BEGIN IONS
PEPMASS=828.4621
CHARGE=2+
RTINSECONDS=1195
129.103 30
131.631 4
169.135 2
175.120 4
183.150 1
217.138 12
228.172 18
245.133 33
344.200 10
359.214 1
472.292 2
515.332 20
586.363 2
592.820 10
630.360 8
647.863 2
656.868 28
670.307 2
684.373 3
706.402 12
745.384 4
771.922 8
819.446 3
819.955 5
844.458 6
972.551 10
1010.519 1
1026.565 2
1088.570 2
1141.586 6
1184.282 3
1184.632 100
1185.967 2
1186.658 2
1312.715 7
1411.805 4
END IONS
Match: IMVKPDKVDDLGAVR, confident
Modified residues: none; Formula: C72H126N20O22S; Theoretical neutral mass: 1654.9076 Da; Precursor mass error: +1.2 ppm
Peak labels:
* 1184.632 = y11
* 245.133 = b2
* 656.868 = y12²⁺
* 515.332 = y5
* 228.172 = int VK
* 706.402 = y13²⁺
* 217.138 = a2
* 592.820 = y11²⁺
* 972.551 = y9
* 344.200 = b3
* 771.922 = y14²⁺
* 630.360 = y6
* 1312.715 = y12
* 1141.586 = b10
* 844.458 = y8
* 819.955 = prec-NH3²⁺
* 745.384 = y7
* 1411.805 = y13
* 175.120 = y1
* 684.373 = b6
* 1026.565 = b9
* 670.307 = int PDKVDD
* 472.292 = b4
* 647.863 = y12-H2O²⁺
* 359.214 = int MVK

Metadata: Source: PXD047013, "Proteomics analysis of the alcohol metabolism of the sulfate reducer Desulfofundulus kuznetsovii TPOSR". The specimen is from Desulfofundulus sp. TPOSR. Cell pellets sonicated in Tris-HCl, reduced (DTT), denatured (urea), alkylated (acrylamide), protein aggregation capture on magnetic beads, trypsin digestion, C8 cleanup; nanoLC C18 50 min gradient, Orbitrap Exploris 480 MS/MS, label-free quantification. Recorded for this sample: strain: TPOSR (DSM 110707); genome: GCF_011393055.1; material: cells; treatment: lactate (20 mM) as electron donor; time: mid-exponential phase. Protease used: trypsin. Acquired on Orbitrap Exploris 480 with HCD.